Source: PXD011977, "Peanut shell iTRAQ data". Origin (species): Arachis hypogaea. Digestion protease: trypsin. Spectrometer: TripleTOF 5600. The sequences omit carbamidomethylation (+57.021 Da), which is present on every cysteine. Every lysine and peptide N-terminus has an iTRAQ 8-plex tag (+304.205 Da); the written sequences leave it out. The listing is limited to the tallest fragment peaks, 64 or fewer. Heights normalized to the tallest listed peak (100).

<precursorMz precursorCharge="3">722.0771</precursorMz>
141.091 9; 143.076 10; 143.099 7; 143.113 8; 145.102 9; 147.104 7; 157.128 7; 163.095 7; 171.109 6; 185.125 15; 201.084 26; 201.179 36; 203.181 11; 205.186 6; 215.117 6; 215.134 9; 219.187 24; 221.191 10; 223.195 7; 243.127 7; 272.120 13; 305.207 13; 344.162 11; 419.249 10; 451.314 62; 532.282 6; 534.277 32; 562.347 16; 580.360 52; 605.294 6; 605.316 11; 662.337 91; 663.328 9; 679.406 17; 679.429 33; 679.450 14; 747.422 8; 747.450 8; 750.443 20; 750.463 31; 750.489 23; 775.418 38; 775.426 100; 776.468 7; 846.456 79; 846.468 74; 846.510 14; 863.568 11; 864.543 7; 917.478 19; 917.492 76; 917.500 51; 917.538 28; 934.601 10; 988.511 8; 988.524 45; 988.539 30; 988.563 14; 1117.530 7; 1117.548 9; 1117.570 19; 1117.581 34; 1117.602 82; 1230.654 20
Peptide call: NDAGLAAAELALAVEK
Reliability: firm, 99%
Precursor mass error: -12.3 ppm; Backbone bonds with an ion: 14 of 15; Neutral mass: 2163.209 Da; Order taken from the database: A11-L12
Peaks accounted for:
451.314	y1
580.360	y2
679.429	y3
750.463	y4
934.601	y6
419.249	b1
534.277	b2
605.316	b3
662.337	b4
775.426	b5
846.468	b6
917.500	b7
988.539	b8
1117.581	b9
1230.654	b10
562.347	y2-H2O
846.510	y5-NH3